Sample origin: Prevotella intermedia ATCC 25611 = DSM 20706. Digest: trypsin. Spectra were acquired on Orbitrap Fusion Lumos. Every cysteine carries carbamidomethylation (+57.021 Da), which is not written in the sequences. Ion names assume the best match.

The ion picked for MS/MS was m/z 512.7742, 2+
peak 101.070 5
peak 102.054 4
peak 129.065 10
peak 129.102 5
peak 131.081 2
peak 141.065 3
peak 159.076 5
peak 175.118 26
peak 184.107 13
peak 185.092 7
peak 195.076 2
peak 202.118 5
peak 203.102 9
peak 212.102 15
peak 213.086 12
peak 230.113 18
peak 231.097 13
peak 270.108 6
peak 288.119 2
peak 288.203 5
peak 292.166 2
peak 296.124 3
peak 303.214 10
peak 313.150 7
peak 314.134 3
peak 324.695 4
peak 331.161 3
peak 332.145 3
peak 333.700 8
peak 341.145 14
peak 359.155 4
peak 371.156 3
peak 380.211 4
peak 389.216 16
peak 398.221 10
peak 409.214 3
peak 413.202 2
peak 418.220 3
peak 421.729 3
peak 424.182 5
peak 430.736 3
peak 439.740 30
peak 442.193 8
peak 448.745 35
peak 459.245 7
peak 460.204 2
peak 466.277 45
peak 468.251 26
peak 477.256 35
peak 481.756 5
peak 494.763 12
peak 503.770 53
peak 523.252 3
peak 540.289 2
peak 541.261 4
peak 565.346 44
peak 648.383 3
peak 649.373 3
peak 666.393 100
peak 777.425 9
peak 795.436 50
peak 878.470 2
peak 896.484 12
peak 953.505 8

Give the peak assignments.
y1 +R (175.118) | y2 +K (303.214) | y3 +Y (466.277) | y4 +V (565.346) | y5 +T (666.393) | y5++ (333.700) | y6 +E (795.436) | y6++ (398.221) | y7 +T (896.484) | y7++ (448.745) | y8 +G (953.505) | y8++ (477.256) | b2 +AG (129.065) | b3 +T (230.113) | b4 +E (359.155) | b5 +T (460.204) | y5-H2O (648.383) | y5-NH3 (649.373) | y5-H2O++ (324.695) | y6-H2O (777.425) | y6-H2O++ (389.216) | y7-H2O (878.470) | y7-H2O++ (439.740) | y8-H2O++ (468.251) | b3-H2O (212.102) | b4-H2O (341.145) | b5-H2O (442.193) | b6-H2O (541.261) | a2 (101.070) | a3 (202.118) | a4 (331.161) | prec-H2O++ (503.770) | int(GT-CO) (131.081) | int(GT-H2O) (141.065) | int(GT) (159.076) | int(TE-CO) (203.102) | int(TE-H2O) (213.086) | int(TE) (231.097) | int(GTE-H2O) (270.108) | int(GTE) (288.119) | int(YK) (292.166) | int(TET-H2O) (314.134) | int(TET) (332.145) | imm(E) (102.054)

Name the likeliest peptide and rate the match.
AGTETVYKR [very strong, 99%]

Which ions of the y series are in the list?
y1, y2, y3, y4, y5, y6, y7 and y8.

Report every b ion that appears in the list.
b2, b3, b4 and b5.